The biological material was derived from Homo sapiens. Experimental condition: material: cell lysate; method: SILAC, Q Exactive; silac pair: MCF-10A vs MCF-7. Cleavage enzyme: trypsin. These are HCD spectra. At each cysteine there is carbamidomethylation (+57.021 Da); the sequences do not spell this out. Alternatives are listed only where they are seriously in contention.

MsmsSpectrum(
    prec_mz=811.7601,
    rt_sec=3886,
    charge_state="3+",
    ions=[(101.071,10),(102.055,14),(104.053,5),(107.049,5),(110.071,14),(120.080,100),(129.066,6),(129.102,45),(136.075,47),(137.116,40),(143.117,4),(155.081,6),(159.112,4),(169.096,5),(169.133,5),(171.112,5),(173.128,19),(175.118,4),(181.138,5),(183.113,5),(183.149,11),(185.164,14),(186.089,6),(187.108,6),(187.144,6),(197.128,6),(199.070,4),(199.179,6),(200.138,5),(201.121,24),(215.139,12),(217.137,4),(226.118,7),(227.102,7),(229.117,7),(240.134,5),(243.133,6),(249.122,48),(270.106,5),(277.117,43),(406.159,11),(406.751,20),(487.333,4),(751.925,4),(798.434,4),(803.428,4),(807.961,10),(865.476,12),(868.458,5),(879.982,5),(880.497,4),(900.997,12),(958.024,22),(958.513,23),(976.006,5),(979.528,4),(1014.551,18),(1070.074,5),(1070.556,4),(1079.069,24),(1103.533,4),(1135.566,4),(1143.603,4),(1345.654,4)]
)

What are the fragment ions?
| m/z | ion |
|---|---|
| 102.055 | E immonium |
| 120.080 | F immonium |
| 169.133 | internal-PV-CO |
| 175.118 | y1 |
| 187.144 | internal-TL-CO |
| 197.128 | internal-PV |
| 200.138 | internal-KA |
| 201.121 | internal-DL-CO |
| 215.139 | internal-TL |
| 229.117 | internal-DL |
| 243.133 | internal-EL |
| 249.122 | a2 |
| 277.117 | b2 |
| 406.159 | b3 |
| 406.751 | y7++ |
| 487.333 | y4 |
| 807.961 | y14++ |
| 865.476 | y15++ |
| 900.997 | y16++ |
| 958.024 | y17++ |
| 1070.074 | y19-H2O++ |
| 1143.603 | y20++ |

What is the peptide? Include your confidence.
FEELNADLFRGTLDPVEKALR
Confidence in the match: high